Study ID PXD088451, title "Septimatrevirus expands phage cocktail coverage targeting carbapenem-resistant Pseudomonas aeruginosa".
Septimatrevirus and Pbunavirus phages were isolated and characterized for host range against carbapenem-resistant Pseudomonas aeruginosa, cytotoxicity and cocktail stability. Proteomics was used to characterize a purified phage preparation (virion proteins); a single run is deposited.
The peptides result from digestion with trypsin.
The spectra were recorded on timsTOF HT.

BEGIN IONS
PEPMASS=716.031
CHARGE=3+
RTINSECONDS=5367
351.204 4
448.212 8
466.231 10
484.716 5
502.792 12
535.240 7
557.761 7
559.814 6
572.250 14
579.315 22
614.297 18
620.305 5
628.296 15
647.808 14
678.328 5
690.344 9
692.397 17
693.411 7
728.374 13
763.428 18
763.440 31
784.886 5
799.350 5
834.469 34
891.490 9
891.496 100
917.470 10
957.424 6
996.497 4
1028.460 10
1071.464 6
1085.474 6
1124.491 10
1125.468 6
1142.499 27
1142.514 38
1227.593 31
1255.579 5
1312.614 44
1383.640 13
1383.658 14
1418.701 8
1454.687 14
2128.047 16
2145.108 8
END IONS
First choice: SAFGWHEAAAGGIGAAILN(deam)GFK
Certainty: uncertain, 50%
Lower-ranked matches: SAFGWHEAAAGGLGAAILN(deam)GFK, uncertain, 50%
Mass alone cannot separate the I and L versions.
Precursor neutral mass: 2145.071 Da
Peaks accounted for, assuming the first: 351.204: y3, 466.231: y4, 579.315: y5, 692.397: y6, 763.440: y7, 834.469: y8, 891.496: y9, 502.792: y10^2, 559.814: y12^2, 957.424: b9, 1028.460: b10, 1085.474: b11, 1142.499: b12, 1255.579: b13, 628.296: b13^2, 1312.614: b14, 1383.640: b15, 1454.687: b16, 1124.491: b12-H2O, 647.808: b14-H2O^2, 1227.593: a13